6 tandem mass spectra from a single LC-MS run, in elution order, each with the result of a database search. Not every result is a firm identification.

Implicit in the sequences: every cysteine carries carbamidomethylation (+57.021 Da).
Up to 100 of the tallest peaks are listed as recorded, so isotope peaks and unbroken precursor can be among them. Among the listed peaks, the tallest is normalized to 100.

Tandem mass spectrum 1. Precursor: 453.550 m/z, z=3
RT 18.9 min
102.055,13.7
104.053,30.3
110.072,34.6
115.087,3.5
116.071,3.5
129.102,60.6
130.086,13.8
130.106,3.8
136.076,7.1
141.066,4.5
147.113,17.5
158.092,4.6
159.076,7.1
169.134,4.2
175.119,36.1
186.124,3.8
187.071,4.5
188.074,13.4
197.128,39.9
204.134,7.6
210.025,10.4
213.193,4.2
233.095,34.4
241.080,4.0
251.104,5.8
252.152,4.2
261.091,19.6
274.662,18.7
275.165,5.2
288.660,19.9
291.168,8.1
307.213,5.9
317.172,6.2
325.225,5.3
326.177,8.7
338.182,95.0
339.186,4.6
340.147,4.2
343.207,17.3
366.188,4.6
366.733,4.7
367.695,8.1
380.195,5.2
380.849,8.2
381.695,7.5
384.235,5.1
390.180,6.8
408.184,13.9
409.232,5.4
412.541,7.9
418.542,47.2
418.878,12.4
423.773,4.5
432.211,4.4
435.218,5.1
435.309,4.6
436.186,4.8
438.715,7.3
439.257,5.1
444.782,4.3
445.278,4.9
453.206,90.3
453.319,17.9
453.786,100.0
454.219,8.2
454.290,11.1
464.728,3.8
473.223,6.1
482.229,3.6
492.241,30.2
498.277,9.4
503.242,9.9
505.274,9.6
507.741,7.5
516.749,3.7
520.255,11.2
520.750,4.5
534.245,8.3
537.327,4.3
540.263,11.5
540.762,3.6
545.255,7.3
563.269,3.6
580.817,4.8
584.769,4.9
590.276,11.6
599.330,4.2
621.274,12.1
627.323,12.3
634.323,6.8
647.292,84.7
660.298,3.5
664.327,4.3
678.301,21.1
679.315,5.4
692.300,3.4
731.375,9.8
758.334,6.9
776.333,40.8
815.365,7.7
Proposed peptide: no reliable match
Some peaks fit a peptide that may have been co-isolated: MEGSCPAR (2+), giving 175.119 (y1), 261.091 (b2), 343.207 (y3), 503.242 (y4), 590.276 (y5), 647.292 (y6), 776.333 (y7)

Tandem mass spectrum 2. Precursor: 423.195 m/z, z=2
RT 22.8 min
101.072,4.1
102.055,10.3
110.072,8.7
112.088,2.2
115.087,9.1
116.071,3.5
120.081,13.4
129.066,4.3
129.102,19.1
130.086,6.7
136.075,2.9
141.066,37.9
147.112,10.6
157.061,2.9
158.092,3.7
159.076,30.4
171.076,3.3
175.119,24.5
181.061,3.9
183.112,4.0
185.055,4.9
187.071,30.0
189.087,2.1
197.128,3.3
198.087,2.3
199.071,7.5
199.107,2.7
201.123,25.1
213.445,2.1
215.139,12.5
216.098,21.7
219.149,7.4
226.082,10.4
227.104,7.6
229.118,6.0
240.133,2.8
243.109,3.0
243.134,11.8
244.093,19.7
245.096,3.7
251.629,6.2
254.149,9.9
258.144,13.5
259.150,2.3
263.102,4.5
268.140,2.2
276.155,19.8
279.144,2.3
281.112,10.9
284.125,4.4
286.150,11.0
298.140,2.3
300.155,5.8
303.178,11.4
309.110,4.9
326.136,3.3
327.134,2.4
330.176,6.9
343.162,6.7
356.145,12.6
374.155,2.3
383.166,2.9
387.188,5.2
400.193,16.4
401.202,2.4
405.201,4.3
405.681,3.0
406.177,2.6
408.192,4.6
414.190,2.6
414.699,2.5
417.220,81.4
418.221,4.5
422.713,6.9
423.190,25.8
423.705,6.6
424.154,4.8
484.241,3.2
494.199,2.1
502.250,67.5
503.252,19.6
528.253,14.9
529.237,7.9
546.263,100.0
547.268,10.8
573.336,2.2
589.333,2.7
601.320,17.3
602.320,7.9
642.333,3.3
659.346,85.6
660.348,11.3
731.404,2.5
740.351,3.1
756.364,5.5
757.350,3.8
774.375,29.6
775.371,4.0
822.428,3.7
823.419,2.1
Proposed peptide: no peptide assigned

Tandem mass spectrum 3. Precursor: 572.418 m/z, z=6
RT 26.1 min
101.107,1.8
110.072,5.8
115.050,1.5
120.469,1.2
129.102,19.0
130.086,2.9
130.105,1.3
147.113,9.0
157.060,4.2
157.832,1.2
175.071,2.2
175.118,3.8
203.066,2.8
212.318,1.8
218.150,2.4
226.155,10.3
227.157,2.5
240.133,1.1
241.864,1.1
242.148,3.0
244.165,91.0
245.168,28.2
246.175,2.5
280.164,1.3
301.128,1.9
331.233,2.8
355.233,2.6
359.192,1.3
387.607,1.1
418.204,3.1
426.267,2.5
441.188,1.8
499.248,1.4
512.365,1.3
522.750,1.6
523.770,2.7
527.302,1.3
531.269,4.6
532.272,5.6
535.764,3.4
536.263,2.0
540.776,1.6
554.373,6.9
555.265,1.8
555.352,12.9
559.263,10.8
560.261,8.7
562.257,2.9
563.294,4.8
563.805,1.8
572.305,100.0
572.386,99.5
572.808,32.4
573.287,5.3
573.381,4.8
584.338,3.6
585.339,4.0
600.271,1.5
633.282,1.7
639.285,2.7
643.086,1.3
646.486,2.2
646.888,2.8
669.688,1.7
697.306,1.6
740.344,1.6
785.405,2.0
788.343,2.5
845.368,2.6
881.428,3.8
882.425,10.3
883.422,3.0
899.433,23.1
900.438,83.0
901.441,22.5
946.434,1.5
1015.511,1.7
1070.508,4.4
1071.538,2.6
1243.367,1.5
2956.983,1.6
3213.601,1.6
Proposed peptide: no confident match

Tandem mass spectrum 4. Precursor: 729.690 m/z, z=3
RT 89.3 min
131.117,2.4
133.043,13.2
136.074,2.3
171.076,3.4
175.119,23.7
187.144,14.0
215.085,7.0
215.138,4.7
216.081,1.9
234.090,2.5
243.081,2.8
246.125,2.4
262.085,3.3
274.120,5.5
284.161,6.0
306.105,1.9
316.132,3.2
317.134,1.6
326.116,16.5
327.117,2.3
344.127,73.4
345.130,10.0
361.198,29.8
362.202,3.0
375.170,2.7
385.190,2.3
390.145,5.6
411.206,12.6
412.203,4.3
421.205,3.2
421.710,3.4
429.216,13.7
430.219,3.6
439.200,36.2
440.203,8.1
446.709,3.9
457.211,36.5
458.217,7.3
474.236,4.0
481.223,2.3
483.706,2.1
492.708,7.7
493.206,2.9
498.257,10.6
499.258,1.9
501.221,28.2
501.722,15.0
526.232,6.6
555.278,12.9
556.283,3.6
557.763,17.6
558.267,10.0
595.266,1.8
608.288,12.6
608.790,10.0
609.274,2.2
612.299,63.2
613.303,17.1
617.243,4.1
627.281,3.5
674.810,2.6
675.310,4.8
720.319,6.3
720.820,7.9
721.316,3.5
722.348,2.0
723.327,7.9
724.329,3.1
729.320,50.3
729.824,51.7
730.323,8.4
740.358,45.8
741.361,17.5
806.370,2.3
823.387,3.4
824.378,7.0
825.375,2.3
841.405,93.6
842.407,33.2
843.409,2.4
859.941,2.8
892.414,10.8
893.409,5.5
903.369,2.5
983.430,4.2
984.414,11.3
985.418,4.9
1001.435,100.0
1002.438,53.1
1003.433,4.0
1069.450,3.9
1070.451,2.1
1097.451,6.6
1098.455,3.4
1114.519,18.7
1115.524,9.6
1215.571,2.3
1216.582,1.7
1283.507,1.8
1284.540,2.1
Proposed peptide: no confident match

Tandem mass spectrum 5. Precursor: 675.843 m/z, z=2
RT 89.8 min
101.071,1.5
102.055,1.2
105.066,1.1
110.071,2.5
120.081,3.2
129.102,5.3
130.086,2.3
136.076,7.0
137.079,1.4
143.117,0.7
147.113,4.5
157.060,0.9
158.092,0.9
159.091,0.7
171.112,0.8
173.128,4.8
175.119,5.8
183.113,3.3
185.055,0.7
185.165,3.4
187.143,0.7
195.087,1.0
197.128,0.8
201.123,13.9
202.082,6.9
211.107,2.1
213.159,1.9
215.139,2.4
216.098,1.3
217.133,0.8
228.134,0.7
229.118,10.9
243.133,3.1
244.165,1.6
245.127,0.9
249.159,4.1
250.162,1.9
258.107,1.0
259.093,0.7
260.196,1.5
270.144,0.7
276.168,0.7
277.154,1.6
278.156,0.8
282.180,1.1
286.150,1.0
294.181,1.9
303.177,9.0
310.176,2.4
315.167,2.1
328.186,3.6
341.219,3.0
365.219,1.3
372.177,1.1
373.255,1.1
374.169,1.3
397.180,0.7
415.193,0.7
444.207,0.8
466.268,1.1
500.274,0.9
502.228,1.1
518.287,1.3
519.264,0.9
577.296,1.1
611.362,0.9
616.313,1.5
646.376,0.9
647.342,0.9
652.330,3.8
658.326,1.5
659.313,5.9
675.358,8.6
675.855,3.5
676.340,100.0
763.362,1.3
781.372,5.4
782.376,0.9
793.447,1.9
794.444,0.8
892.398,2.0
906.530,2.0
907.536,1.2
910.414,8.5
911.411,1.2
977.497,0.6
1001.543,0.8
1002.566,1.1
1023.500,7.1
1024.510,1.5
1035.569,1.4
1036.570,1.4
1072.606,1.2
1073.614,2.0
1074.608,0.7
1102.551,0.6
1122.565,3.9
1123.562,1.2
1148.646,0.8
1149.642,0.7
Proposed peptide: unassigned

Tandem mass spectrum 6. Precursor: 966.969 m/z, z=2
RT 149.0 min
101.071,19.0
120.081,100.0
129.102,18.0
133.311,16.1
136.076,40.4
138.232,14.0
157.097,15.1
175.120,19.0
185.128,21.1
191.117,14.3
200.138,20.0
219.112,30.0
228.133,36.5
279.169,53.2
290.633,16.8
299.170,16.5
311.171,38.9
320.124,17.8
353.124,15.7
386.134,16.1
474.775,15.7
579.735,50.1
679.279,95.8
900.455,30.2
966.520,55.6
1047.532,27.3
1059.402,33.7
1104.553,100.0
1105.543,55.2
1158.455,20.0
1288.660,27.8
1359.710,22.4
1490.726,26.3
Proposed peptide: unidentified

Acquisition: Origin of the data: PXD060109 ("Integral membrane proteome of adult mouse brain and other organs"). Species: Mus musculus. Digestion: trypsin.